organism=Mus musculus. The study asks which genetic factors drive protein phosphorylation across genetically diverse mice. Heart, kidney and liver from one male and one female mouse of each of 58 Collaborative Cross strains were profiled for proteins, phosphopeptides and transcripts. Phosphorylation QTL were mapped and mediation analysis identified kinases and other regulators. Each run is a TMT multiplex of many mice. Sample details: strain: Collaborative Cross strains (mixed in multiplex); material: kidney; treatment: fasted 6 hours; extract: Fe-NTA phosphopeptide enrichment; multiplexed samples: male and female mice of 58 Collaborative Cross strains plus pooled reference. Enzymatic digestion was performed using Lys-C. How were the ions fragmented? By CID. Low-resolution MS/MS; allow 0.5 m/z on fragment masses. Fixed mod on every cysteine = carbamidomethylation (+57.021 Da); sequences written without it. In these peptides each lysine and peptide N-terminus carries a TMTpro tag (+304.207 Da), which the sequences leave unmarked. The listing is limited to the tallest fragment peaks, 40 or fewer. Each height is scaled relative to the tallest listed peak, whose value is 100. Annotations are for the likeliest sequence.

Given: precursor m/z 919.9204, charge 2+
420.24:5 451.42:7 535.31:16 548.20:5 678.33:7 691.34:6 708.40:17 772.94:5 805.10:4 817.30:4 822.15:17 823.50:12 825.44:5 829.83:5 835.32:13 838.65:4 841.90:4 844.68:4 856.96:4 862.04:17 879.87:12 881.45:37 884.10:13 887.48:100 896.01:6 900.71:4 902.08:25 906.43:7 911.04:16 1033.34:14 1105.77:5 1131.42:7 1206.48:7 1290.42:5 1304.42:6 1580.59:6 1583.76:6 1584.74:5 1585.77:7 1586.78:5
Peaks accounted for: 420.24 [b1+]; 451.42 [y1+]; 535.31 [b2+]; 691.34 [y3-NH3+]; 708.40 [y3+]; 817.30 [b5-H2O+]; 823.50 [y4+]; 835.32 [b5+]; 906.43 [y5-H3PO4+]; 911.04 [parent-H2O++]; 1033.34 [b7-H3PO4+]; 1131.42 [b7+]; 1206.48 [y8-H3PO4+]; 1290.42 [b9-H3PO4+]
Match: DDNADT[+79.9663]DQEK, confident, 99%
PTMs: phosphorylation on T6
Chemical formula: C59[13C]14H118N15[15N]4O33P
Theoretical neutral mass: 1837.8228 Da
Precursor mass error: +1.9 ppm
Share of listed intensity explained: 30%
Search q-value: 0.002
From protein: Kinesin-like protein KIF21A (Kif21a, Q9QXL2)
Location: 576-585
Organism: Mus musculus
Precursor neutral mass: 1837.826 Da